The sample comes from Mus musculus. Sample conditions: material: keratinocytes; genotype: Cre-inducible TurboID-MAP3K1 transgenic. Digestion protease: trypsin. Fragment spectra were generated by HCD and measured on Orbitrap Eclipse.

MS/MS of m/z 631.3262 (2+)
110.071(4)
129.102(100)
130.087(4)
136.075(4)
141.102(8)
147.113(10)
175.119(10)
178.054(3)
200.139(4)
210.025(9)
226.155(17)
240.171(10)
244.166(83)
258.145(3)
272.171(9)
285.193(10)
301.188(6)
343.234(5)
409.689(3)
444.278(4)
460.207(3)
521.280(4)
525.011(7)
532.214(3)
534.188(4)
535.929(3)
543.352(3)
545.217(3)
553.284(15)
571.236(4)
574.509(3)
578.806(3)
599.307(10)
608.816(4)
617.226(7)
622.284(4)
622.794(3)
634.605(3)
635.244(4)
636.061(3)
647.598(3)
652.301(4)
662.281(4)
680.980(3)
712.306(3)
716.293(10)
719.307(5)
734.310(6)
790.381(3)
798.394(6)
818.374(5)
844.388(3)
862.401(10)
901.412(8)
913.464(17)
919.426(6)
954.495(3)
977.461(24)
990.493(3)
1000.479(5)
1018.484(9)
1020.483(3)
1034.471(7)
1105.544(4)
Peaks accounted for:
a1+	129.102
y2+	244.166
y9+	977.461
y9-CH4SO+	913.464
y2-H2O+	226.155
y10++	553.284
y1+	147.113
b2+	285.193
b9+	1018.484
b8-H2O+	901.412
b8+	919.426
b6+	719.307
b9-H2O+	1000.479
b7+	818.374
y3+	343.234
y10+	1105.544
y10-CH4SO++	521.280
y1-NH3+	130.087
y4+	444.278
b8++	460.207
a7+	790.381
b7++	409.689
y5+	543.352
a9+	990.493
b9-CH4SO+	954.495
Peptide: [Carbamidomethyl]-VKGDM[Oxidation]DVTVPK
P(correct): 0.85
Other possibilities: something unlisted - 0.15
PTMs: carbamidomethylation on the N-terminus and oxidation on M5 | Monoisotopic mass: 1260.6384 Da | Precursor error: -0.4 ppm | Share of listed intensity explained: 64% | Bond coverage: 7 of 10 | Source protein: AHNAK nucleoprotein (Ahnak, E9Q616) | Organism: Mus musculus | Neutral mass: 1260.638 Da | Order taken from the database: G3-D6